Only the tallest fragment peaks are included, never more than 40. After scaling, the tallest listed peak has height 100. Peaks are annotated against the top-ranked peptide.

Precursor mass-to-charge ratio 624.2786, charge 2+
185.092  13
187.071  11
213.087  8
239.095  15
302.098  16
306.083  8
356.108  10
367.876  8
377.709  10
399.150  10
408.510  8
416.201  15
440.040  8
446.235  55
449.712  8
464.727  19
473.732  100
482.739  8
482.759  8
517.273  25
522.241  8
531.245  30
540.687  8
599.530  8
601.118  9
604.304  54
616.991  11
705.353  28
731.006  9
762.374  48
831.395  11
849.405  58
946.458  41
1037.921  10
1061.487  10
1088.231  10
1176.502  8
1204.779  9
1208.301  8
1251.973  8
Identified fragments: 446.235 = y4; 517.273 = y5 +A; 604.304 = y6 +S; 705.353 = y7 +T; 762.374 = y8 +G; 849.405 = y9 +S; 946.458 = y10 +P; 473.732 = y10^2; 1061.487 = y11 +D; 531.245 = y11^2; 1176.502 = y12 +D; 187.071 = b2 +AD; 302.098 = b3 +D; 399.150 = b4 +P; 831.395 = y9-H2O; 416.201 = y9-H2O^2; 464.727 = y10-H2O^2; 522.241 = y11-H2O^2; 185.092 = int. PS; 213.087 = int. DP
Leading candidate: ADDPSGTSAPSSR, 0.99
Modified residues: none; Chemical formula: C48H78N16O23; Theoretical neutral mass: 1246.5426 Da; Precursor mass error: +0.1 ppm; Bond coverage: 9 of 12; Species: Chlamydomonas reinhardtii; Order taken from the database: P10-R13

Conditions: In terms of species, the sample is from Chlamydomonas reinhardtii. Conditions of this sample: material: soluble secretome of mating gametes; extract: SDS-PAGE gel slice, tryptic digest. Enzyme: trypsin. Acquisition was done on Orbitrap Fusion.